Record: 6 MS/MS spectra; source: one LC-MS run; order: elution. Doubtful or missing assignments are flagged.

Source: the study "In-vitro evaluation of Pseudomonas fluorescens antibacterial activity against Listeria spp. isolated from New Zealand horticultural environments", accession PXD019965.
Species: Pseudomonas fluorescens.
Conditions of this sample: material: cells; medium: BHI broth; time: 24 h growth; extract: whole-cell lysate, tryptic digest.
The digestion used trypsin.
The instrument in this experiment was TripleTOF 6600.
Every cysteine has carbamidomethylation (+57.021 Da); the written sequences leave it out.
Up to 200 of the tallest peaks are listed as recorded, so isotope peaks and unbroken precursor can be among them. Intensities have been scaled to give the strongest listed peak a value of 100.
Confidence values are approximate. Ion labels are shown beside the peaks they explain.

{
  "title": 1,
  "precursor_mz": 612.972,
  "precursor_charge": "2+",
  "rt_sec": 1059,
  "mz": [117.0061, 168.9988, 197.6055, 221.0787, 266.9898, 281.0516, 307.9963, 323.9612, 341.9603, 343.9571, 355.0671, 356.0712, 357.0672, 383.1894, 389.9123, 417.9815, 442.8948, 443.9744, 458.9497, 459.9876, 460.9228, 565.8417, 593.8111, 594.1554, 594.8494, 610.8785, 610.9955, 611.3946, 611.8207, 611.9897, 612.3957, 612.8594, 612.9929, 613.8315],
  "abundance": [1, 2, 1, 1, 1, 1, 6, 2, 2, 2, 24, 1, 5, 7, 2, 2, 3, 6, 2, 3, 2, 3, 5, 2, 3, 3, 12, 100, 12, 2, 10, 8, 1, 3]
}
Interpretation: no confident match

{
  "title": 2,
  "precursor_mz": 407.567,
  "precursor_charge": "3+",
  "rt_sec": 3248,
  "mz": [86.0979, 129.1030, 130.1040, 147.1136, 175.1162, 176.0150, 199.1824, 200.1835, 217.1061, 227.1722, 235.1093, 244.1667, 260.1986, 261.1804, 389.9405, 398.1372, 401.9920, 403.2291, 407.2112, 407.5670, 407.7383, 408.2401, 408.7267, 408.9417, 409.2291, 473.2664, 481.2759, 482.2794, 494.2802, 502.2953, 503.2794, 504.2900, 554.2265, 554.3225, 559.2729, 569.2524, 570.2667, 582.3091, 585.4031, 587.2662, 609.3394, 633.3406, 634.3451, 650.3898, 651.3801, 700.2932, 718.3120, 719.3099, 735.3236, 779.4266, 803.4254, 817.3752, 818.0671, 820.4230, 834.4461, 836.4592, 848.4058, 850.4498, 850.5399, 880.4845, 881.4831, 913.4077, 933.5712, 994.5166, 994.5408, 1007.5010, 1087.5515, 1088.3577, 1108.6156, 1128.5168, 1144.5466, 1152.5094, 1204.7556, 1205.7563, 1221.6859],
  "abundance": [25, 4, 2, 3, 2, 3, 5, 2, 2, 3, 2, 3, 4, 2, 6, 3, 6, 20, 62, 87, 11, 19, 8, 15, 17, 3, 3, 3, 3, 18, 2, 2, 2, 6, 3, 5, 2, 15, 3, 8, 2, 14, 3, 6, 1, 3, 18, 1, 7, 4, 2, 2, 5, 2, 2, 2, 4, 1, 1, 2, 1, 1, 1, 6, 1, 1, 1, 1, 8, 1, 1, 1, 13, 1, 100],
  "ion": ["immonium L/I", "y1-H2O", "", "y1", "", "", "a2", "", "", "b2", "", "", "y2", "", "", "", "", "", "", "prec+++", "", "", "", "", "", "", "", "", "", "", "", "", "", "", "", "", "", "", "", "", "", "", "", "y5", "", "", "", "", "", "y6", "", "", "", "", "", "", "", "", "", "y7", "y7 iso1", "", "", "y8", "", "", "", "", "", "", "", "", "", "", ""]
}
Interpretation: IINTEFKDLK 0.90
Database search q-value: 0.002
Order not shown by the fragments: F6-D8
Probably mixed in: ASEEGIMVVER [z=3] - 403.2291 -> y3, 587.2662 -> b6, 633.3406 -> y5, 718.3120 -> b7, 817.3752 -> b8

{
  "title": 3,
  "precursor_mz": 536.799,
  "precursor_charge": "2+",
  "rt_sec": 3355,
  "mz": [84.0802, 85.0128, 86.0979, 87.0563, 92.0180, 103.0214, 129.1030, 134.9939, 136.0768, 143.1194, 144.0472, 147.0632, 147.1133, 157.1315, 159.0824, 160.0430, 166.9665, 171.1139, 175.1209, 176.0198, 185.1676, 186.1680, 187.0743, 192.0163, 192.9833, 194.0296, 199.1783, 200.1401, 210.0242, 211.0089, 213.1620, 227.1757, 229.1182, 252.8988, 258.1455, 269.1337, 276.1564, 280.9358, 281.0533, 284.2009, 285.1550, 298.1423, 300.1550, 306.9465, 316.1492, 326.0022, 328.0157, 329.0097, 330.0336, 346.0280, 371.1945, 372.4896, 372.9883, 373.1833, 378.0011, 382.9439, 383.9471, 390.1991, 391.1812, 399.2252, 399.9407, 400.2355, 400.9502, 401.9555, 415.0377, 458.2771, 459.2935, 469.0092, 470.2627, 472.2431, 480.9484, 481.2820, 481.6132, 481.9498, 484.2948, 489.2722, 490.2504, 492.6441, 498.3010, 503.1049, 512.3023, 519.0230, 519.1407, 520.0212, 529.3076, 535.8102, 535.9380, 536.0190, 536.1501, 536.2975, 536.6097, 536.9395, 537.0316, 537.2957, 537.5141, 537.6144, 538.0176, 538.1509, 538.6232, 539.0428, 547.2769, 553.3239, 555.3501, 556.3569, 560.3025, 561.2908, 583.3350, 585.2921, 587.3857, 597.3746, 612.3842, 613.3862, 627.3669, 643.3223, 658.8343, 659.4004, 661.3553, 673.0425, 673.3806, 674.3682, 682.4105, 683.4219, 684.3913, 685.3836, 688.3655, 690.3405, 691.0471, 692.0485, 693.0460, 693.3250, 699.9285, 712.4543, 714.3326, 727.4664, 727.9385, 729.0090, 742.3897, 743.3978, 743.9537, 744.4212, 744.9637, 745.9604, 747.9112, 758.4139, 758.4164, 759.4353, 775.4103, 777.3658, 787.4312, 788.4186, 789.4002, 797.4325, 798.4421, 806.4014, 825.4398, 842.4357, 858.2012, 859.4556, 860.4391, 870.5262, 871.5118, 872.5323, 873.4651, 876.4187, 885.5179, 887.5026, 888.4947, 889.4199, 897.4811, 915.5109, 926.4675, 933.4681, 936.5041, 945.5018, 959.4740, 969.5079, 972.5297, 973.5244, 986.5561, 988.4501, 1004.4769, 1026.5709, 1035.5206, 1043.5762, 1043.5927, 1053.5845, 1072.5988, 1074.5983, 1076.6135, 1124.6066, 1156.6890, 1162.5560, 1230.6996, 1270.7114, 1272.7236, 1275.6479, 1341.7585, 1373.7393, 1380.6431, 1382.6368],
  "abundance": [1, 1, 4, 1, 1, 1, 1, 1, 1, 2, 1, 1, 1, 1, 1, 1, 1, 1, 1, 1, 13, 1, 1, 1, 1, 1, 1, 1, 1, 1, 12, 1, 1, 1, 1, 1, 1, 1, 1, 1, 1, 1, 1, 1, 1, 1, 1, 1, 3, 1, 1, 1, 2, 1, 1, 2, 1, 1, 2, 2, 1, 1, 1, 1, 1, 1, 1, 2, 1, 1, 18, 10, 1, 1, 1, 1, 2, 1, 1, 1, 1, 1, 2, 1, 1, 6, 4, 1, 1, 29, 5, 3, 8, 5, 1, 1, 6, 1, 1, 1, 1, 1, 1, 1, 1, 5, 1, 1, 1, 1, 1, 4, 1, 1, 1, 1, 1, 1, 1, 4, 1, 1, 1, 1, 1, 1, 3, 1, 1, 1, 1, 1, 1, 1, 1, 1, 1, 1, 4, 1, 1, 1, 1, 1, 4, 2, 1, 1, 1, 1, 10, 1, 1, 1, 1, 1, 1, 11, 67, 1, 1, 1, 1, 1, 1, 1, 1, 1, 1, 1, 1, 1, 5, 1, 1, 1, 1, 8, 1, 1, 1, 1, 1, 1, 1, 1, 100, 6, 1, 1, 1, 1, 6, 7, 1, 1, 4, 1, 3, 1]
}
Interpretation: unknown
Some peaks fit a peptide that may have been co-isolated: VLADLAVNEK [z=2] - 147.1133 -> y1, 213.1620 -> b2, 276.1564 -> y2, 390.1991 -> y3, 399.2252 -> b4, 560.3025 -> y5, 682.4105 -> b7, 788.4186 -> y7, 859.4556 -> y8, 972.5297 -> y9

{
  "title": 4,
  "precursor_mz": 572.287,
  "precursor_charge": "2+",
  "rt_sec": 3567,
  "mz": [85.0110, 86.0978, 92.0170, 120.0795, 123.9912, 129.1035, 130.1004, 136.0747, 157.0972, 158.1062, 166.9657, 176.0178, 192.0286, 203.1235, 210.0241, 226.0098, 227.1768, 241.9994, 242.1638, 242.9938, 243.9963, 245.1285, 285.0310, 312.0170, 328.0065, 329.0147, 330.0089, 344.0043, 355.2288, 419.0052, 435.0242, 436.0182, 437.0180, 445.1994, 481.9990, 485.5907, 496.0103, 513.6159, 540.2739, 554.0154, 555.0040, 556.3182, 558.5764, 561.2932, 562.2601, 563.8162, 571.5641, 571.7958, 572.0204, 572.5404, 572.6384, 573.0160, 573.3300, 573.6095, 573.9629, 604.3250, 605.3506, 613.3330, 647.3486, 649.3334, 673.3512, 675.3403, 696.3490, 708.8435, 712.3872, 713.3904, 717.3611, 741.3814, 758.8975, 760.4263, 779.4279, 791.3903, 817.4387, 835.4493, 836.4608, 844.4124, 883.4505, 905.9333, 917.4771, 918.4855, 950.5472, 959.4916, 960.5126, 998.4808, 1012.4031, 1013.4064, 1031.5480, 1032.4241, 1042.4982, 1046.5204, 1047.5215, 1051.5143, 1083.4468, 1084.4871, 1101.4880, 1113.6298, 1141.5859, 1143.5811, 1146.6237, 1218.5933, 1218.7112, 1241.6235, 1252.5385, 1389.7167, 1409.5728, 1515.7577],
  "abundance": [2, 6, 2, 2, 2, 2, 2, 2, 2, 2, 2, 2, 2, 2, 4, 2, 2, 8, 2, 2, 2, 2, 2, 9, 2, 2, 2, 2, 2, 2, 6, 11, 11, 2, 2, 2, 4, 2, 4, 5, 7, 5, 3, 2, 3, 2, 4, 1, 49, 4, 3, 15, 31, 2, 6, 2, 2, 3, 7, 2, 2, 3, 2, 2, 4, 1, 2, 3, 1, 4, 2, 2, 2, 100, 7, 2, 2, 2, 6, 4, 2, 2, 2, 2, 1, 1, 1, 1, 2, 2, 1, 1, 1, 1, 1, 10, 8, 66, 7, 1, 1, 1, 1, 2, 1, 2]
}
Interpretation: no reliable match

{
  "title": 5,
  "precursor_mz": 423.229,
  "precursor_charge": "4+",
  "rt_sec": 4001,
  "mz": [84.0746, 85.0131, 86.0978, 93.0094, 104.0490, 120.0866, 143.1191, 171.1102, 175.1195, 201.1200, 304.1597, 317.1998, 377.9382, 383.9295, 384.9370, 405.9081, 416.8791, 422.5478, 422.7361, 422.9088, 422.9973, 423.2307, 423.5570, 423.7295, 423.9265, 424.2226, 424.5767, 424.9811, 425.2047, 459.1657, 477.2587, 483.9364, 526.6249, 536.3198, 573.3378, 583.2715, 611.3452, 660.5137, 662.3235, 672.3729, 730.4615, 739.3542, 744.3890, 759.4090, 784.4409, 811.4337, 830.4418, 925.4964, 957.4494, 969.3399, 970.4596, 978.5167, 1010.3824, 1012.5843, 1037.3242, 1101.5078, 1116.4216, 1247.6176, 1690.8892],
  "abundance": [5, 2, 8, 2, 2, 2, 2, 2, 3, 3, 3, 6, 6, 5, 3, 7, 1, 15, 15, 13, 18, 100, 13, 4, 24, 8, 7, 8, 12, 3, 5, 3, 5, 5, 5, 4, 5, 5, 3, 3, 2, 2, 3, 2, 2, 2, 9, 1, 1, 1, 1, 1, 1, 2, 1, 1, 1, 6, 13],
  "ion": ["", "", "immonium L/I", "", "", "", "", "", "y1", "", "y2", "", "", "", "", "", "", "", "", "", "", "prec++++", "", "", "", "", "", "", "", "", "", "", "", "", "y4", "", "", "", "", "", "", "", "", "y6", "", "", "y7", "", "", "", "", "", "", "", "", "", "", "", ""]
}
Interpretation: TAPVARTYADALRER 0.50

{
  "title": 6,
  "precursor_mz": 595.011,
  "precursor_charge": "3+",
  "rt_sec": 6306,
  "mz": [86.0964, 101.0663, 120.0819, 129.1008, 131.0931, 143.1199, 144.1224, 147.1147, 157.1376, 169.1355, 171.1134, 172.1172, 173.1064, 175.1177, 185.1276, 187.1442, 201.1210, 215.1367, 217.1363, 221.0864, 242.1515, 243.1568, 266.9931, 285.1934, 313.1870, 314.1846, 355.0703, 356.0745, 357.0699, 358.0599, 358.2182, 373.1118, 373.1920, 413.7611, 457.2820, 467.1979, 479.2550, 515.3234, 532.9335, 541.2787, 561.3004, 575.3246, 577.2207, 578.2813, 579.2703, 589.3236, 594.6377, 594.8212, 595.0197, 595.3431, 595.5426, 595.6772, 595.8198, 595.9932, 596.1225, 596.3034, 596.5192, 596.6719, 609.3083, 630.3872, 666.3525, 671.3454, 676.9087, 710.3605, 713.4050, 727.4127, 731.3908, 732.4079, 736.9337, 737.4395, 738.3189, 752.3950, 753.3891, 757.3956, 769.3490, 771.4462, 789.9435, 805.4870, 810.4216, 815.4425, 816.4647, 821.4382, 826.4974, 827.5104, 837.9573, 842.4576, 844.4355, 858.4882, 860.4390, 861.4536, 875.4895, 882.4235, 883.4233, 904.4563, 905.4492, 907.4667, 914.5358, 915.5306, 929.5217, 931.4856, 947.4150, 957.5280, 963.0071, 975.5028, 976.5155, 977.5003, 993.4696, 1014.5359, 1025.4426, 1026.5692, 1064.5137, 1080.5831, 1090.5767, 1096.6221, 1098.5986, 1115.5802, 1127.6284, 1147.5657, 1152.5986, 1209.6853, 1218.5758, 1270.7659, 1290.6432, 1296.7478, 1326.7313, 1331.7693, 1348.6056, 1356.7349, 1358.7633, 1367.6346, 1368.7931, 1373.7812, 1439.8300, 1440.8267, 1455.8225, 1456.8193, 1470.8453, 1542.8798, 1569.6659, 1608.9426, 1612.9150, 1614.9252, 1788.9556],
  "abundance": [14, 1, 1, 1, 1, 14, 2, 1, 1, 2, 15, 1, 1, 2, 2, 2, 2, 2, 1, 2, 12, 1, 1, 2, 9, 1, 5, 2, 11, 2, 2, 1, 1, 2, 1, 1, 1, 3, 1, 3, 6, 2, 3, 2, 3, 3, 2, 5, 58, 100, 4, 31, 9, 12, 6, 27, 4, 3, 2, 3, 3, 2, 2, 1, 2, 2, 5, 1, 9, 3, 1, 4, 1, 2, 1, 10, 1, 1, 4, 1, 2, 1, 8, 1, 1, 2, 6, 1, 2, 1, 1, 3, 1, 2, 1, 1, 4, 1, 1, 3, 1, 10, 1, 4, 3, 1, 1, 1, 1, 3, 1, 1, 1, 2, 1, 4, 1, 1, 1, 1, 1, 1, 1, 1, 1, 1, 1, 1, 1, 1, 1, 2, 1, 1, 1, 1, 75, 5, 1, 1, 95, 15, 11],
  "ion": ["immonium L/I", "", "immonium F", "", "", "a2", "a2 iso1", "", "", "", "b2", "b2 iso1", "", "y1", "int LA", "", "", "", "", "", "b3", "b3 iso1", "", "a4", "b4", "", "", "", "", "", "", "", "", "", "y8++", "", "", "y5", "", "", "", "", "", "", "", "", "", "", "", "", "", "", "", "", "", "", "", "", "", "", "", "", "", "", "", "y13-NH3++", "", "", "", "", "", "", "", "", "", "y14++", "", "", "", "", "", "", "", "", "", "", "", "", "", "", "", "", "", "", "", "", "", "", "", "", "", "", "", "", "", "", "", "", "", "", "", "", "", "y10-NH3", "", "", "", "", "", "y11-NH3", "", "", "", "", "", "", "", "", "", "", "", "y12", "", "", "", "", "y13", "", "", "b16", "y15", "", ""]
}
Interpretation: AVAAPFLAELREAVGLR 0.75